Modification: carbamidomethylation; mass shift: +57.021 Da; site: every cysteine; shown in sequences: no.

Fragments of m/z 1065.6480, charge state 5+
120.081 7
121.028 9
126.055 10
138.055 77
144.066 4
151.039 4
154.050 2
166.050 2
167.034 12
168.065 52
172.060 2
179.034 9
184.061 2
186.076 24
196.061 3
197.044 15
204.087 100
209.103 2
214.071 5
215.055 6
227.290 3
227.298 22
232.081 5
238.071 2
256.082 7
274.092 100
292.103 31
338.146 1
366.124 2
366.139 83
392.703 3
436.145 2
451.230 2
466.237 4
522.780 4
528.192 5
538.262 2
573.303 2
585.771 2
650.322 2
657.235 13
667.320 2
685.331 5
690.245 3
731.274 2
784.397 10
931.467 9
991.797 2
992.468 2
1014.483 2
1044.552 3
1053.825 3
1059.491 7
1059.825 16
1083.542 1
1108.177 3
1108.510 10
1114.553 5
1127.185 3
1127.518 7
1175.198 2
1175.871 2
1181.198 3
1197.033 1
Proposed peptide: HAELSFVFLTDGVTGN[+2350.8304]DSLHESAHSM[+15.9949]R
Probability correct: 90%
Formula: C217H339N43O109S
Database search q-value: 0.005
Protein: Collagen alpha-2(VI) chain (COL6A2, P12110)
Protein's organism: Homo sapiens
Observed mass: 5323.204 Da
Residues the ladder does not order: H1-A2, D11-D17, S18-R27
Peak labels:
NeuAc-H2O oxonium 274.092
HexNAc oxonium 204.087
HexHexNAc oxonium 366.139
HexNAc fragment oxonium 138.055
HexNAc-2H2O oxonium 168.065
NeuAc oxonium 292.103
HexNAc-H2O oxonium 186.076
Y1+++ 13C 1059.825
HexHexNAcNeuAc oxonium 657.235
b7 784.397
Y1+Fuc+++ 13C 1108.510
b8 931.467
immonium F 120.081
Y2+++ 13C 1127.518
Y1+++ 1059.491
b6 685.331
Hex2HexNAc oxonium 528.192
HexNAc fragment oxonium 144.066
b8++ 466.237
b9++ 522.780
b7++ 392.703
Y1+Fuc+++ 1108.177
Y2+++ 1127.185
Y3+++ 1181.198
b9 1044.552
b10++ 573.303
b2 209.103
y10++ 585.771
b5 538.262
b12-H2O++ 650.322
Y2+Fuc+++ 1175.871
b4 451.230
b6-H2O 667.320
Y0+++ 991.797
b3 338.146

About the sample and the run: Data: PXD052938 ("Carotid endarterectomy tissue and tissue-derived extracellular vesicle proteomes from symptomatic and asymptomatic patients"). Species sampled: Homo sapiens. Tissue was pulverised and extracted in RIPA buffer. EVs were isolated by collagenase digestion, size exclusion chromatography and density gradient ultracentrifugation. Digestion used the PreOmics iST kit (Lys-C/trypsin). Label-free LC-MS/MS was run on an Orbitrap Exploris 480. Enzyme used for proteolysis: trypsin. Spectra were acquired by HCD fragmentation; the instrument was Orbitrap Exploris 480.